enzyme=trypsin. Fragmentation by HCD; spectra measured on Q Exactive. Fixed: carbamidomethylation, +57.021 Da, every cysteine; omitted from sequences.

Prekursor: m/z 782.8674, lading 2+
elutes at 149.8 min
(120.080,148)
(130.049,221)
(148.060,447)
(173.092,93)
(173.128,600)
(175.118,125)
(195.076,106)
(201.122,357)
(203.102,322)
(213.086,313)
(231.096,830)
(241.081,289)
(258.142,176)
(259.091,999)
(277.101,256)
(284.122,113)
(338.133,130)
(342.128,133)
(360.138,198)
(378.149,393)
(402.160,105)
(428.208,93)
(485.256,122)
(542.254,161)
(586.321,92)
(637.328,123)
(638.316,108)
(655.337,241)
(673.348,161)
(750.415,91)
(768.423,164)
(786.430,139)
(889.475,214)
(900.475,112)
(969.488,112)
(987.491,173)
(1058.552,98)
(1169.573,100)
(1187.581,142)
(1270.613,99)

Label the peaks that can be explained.
130.049 = y1-H2O; 148.060 = y1; 173.128 = a2; 201.122 = b2; 203.102 = int(ET-CO); 213.086 = int(ET-H2O); 231.096 = int(ET); 258.142 = b3; 259.091 = y2-H2O; 277.101 = y2; 360.138 = y3-H2O; 378.149 = y3; 402.160 = int(NSAE); 428.208 = b5-H2O; 542.254 = b7-H2O; 655.337 = b8-H2O; 673.348 = b8; 768.423 = b9-H2O; 786.430 = b9; 900.475 = b10; 969.488 = b11-H2O; 1169.573 = b13-H2O; 1187.581 = b13; 1270.613 = b14-H2O

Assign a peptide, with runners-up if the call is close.
SIGSTGGLLNSAETEE (confidence 99%)

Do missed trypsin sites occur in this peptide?
There are none.